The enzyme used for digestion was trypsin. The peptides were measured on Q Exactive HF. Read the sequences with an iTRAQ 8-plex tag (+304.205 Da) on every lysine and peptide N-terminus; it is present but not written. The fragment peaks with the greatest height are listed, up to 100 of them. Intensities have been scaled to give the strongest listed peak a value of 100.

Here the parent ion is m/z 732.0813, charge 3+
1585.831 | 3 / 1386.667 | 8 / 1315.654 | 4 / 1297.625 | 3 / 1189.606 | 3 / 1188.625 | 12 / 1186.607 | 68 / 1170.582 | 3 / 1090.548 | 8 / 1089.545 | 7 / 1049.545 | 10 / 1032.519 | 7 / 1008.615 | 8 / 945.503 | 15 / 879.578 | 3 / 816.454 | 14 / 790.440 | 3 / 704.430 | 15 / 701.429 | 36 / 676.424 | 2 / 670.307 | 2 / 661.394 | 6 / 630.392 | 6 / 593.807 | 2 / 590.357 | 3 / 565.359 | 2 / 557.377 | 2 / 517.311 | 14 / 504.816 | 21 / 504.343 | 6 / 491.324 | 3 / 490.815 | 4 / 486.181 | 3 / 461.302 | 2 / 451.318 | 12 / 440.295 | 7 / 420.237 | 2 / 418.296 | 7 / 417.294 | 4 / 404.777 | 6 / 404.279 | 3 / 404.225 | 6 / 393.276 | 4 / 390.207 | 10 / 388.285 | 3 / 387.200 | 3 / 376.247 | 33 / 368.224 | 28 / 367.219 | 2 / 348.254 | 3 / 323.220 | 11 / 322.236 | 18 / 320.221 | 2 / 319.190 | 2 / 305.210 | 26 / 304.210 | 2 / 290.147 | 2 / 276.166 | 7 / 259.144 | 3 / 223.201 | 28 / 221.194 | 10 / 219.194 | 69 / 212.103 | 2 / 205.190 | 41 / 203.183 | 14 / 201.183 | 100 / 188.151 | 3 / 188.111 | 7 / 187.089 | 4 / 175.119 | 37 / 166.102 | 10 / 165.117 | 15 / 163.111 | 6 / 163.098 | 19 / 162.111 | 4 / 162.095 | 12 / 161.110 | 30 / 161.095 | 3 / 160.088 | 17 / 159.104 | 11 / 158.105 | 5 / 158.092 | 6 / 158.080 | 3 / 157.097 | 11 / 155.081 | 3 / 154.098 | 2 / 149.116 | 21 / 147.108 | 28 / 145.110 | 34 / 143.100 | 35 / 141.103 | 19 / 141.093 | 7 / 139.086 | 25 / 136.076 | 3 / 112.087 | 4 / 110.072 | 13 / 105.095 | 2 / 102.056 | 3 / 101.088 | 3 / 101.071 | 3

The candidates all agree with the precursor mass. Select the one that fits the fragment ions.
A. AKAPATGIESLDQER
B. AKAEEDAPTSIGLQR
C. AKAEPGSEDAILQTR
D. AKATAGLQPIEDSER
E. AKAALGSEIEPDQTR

C; AKAEPGSEDAILQTR.

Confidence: almost certain
Ion assignments: [(101.07, "Q immonium"), (102.06, "E immonium"), (112.09, "R-17 immonium"), (158.09, "y1-17"), (175.12, "y1"), (259.14, "y2-17"), (276.17, "y2"), (305.21, "tag ion"), (348.25, "a1"), (376.25, "b1"), (387.20, "y3-17"), (404.23, "y3"), (404.78, "b2^2"), (440.30, "b3^2"), (486.18, "int PGSED"), (504.82, "b4^2"), (517.31, "y4"), (593.81, "y11^2"), (630.39, "y5"), (701.43, "y6"), (816.45, "y7"), (879.58, "b3"), (945.50, "y8"), (1008.62, "b4"), (1032.52, "y9"), (1089.55, "y10"), (1090.55, "y10 M+1"), (1186.61, "y11"), (1297.63, "y12-18"), (1315.65, "y12"), (1386.67, "y13")]